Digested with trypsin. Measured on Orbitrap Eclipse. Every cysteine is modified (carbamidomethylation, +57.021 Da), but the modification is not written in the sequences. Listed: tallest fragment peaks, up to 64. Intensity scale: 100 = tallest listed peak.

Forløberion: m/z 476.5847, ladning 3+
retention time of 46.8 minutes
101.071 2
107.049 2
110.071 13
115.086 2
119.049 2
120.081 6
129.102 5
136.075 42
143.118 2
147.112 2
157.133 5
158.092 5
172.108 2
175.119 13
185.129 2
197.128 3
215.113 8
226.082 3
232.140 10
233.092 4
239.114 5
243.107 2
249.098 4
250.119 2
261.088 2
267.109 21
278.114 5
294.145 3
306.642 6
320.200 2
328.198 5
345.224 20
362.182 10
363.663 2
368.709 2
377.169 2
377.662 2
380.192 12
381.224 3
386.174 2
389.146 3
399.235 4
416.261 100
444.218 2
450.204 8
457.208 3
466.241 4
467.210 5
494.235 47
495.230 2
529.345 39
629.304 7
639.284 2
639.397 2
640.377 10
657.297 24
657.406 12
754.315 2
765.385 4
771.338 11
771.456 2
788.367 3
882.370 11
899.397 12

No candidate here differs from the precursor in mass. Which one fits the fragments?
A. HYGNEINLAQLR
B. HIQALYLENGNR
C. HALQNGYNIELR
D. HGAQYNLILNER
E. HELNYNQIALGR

E = HELNYNQIALGR.

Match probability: 0.99
Ion assignments:
immonium Q: 101.071
immonium H: 110.071
immonium Y: 136.075
int IA-CO: 157.133
y1-NH3: 158.092
y1: 175.119
int IA: 185.129
y2-NH3: 215.113
y2: 232.140
a2: 239.114
int NQ: 243.107
b2-H2O: 249.098
int NY-CO: 250.119
b2: 267.109
int NY: 278.114
y3-NH3: 328.198
y3: 345.224
b3-H2O: 362.182
b6-H2O^2: 377.169
b6-NH3^2: 377.662
b3: 380.192
b6^2: 386.174
y4-NH3: 399.235
y4: 416.261
b7^2: 450.204
a4: 466.241
b4: 494.235
y5: 529.345
a5: 629.304
b5-H2O: 639.284
y6-NH3: 640.377
b5: 657.297
y6: 657.406
b6-NH3: 754.315
b6: 771.338
b7-NH3: 882.370
b7: 899.397